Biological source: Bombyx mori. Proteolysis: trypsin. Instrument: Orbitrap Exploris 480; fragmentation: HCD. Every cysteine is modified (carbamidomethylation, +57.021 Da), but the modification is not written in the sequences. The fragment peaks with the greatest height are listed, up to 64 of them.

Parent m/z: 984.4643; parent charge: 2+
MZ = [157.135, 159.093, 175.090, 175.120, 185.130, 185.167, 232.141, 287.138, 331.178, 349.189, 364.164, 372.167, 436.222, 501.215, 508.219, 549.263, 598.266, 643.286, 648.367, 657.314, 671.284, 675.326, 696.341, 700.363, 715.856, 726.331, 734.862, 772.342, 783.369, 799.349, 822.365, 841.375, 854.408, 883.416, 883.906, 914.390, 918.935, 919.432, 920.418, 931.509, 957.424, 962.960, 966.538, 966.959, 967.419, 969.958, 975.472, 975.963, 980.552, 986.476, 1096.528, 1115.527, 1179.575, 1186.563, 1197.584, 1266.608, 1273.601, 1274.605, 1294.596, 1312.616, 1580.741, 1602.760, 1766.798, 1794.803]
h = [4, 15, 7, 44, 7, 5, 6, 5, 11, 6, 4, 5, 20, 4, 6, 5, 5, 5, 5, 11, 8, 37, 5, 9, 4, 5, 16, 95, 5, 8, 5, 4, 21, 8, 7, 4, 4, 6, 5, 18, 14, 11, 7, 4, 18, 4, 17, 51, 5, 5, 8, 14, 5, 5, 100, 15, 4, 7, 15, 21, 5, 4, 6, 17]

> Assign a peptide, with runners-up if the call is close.
  GGAWERNTIEASFSSAER	90%

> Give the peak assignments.
159.093: immonium W, 175.120: y1, 287.138: y2-17, 372.167: b4, 501.215: b5, 549.263: y5, 657.314: b6, 696.341: y6, 783.369: y7, 854.408: y8, 883.416: y15-17^2, 918.935: y16-17^2, 919.432: y16-17^2 13C, 975.472: p-18^2, 975.963: p-17^2, 1096.528: y10, 1179.575: y11-18, 1197.584: y11, 1294.596: y12-17

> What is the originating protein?
Vitellogenin (VG, Q27309), residues 820 to 837; it is shared, with other genes numbering 1.

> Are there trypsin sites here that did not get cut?
1 left uncut: after R6.

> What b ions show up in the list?
b4, b5 and b6.